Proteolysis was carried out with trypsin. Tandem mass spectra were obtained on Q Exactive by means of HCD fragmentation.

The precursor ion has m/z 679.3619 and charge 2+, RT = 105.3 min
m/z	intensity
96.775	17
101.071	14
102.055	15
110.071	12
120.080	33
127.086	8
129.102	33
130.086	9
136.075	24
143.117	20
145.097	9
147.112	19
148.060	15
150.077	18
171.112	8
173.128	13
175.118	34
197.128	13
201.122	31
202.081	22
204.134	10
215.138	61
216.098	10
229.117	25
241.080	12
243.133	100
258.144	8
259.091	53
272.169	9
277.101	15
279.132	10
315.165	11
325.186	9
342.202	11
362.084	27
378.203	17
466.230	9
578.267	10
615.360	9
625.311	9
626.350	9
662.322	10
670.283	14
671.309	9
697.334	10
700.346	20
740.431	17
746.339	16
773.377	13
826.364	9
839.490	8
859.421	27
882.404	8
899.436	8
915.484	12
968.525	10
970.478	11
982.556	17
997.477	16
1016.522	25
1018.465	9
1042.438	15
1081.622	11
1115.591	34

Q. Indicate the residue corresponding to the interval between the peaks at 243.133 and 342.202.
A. The interval measures 99.069 and matches valine (V), residue mass 99.068.

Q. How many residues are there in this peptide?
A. A total of 12 residues.

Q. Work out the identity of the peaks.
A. [(148.060, "y1"), (277.101, "y2"), (700.346, "y6"), (915.484, "y8"), (1016.522, "y9"), (1115.591, "y10"), (243.133, "b2"), (342.202, "b3"), (982.556, "b9"), (1081.622, "b10"), (259.091, "y2-H2O"), (215.138, "a2"), (325.186, "int. PQV"), (101.071, "imm Q"), (102.055, "imm E")]

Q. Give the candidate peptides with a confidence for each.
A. IEVTSKPQVVEE
ID confidence: very strong, 99%
Other candidates: none in contention

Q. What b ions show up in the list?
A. b2, b3, b9 and b10.